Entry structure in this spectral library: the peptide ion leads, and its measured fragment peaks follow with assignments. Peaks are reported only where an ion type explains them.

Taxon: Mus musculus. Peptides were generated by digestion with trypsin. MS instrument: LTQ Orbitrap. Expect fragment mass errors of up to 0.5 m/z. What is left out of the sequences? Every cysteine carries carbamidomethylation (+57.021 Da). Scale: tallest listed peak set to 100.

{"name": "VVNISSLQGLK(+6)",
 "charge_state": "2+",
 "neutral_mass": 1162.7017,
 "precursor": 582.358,
 "mass_to_charge": [1011.69,965.71,851.41,841.48,738.52,713.43,651.64,600.28,564.52,513.46,451.42,426.23,398.32,323.43,313.20,199.12],
 "i": [54.7,87.6,32.3,15.9,100.0,12.3,31.0,9.3,49.2,16.3,15.4,39.9,18.2,12.9,17.8,13.9],
 "annotation": ["b_10+","y_9+","y_8+","b_8+","y_7+","b_7+","y_6+","b_6+","y_5+","b_5+","y_4+","b_4+","a_4+","y_3+","b_3+","b_2+"]}
Conf.: near certain, 99%

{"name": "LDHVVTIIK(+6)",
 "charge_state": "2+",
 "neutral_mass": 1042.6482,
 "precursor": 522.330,
 "mass_to_charge": [892.68,891.52,815.56,778.40,760.50,678.54,580.48,579.48,564.46,513.47,480.40,466.06,465.33,448.28,447.25,408.41,366.25,348.27,266.24],
 "i": [1.4,5.7,4.6,3.8,5.8,14.4,1.5,17.7,3.9,100.0,5.1,10.3,9.4,1.2,3.0,77.4,8.9,3.6,2.7],
 "annotation": ["b_8+ iso1","b_8+","y_7+","b_7+","b_7-H2O+","y_6+","y_5+ iso1","y_5+","b_5+","precursor-H2O++","y_4+","y_8++","b_4+","b_4-H2O+ iso1","b_4-H2O+","y_7++","b_3+","b_3-H2O+","y_2+"]}
Conf.: near certain, 99%

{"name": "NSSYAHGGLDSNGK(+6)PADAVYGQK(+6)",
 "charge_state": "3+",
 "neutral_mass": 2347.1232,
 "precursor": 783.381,
 "mass_to_charge": [1261.61,1260.48,1203.48,1090.31,1089.40,1073.89,1030.53,1003.54,1002.41,955.49,954.46,949.17,924.54,913.38,887.42,845.19,839.70,816.70,745.52,716.56,689.03,673.83,672.48,671.32,660.34,477.68],
 "i": [5.1,9.9,7.9,4.7,5.4,12.2,14.5,8.6,20.9,34.0,100.0,31.1,5.6,27.6,6.5,27.6,14.8,7.5,12.5,20.8,18.5,31.7,5.9,26.3,9.1,6.1],
 "annotation": ["b_13+ iso1","b_13+","b_12+","b_11+ iso1","b_11+","y_21++","y_20++","b_10+ iso1","b_10+","y_9+ iso1","y_9+","y_19++","b_19++","y_18++","b_9+","y_17++","b_17++","y_16++","y_22+++","y_21+++","b_14-H2O++","y_13++","y_6+ iso1","y_6+","b_6+","y_9++"]}
Conf.: near certain, 99%